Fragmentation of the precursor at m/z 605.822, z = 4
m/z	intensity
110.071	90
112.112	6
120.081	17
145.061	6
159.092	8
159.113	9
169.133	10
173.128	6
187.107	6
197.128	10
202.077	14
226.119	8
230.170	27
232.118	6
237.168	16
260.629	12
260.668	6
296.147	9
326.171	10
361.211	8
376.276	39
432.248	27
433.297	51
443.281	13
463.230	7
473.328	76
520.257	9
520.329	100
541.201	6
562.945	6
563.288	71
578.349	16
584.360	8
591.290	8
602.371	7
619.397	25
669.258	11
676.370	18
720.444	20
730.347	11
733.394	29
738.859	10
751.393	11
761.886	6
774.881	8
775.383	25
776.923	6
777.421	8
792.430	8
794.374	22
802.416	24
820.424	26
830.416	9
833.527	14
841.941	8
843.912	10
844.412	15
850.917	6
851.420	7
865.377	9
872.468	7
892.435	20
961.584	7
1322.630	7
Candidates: {"(+229.16)-MAMIGSVSNSDHQLTVSGK(+229.16)": "99%"}
Modifications: a TMT 6/10/11-plex tag on the N-terminus and a TMT 6/10/11-plex tag on K19
Molecular formula: C96[13C]8H176N26[15N]2O33S2
Calculated mass: 2419.2605 Da
Protein: Large ribosomal subunit protein uL2 (rplB, A0A1N7MVM2)
Protein positions: 189-207
Termini: one end was not made by the enzyme
Peak labels:
mz,ion
110.071,imm(H)
145.061,GS internal
159.113,SV-CO internal
187.107,SV internal
230.170,intact tag
260.668,y3++
361.211,b1
376.276,y1
432.248,b2
433.297,y2
520.329,y3
563.288,b3
602.371,y4-NH3
619.397,y4
676.370,b4
720.444,y5
730.347,b12++
733.394,b5
751.393,y12++
792.430,a6
794.374,b13++
802.416,b6-H2O
820.424,b6
833.527,y6
850.917,b14++
851.420,b14++ M+1
892.435,b15-H2O++
961.584,y7
1322.630,b11

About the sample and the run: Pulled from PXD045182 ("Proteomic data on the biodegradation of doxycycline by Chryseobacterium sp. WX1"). Species of origin: Chryseobacterium sp. P567. Sample details: strain: WX1; material: cells; time: 24 h; medium: doxycycline degradation medium. Proteins were proteolysed with trypsin. Spectra were acquired by HCD fragmentation; the instrument was Orbitrap Exploris 480.